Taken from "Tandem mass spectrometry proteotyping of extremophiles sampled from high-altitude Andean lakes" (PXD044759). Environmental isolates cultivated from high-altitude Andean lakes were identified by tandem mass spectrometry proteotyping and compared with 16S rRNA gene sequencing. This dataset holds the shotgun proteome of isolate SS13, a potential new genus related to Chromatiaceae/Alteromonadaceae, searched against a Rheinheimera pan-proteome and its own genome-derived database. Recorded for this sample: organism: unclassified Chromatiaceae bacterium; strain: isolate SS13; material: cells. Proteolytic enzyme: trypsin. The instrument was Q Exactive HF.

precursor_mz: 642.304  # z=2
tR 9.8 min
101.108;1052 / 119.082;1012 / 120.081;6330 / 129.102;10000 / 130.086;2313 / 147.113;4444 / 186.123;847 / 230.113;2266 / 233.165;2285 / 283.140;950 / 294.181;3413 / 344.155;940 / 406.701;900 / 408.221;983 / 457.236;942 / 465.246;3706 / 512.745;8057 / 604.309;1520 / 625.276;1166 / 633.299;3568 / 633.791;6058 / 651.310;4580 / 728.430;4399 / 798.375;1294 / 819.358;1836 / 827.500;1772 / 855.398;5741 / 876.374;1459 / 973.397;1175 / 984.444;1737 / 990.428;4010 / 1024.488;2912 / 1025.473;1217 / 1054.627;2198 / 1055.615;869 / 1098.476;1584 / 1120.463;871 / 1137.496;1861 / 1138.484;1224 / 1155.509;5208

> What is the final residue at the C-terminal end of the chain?
Lysine, written K.

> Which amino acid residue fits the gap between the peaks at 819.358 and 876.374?
Spacing 57.016 -> glycine (G), residue mass 57.021.

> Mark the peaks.
- 147.113: y1+ +K
- 294.181: y2+ +F
- 408.221: y3+ +N
- 465.246: y4+ +G
- 651.310: y6+ +GE
- 798.375: y7+ +F
- 855.398: y8+ +G
- 984.444: y9+ +E
- 1098.476: y10+ +N
- 1155.509: y11+ +G
- 186.123: b2+ +KG
- 633.299: b6+
- 819.358: b8+ +GE
- 876.374: b9+ +G
- 990.428: b10+ +N
- 1137.496: b11+ +F
- 129.102: y1-H2O+
- 130.086: y1-NH3+
- 1138.484: y11-NH3+
- 283.140: b3-NH3+
- 973.397: b10-NH3+
- 1120.463: b11-NH3+
- 101.108: a1+
- 633.791: prec-NH3++
- 120.081: immonium F

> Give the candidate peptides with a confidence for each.
  KGNEGFGEGNFK	almost certain, 99%

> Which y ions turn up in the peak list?
y1, y2, y3, y4, y6, y7, y8, y9, y10 and y11.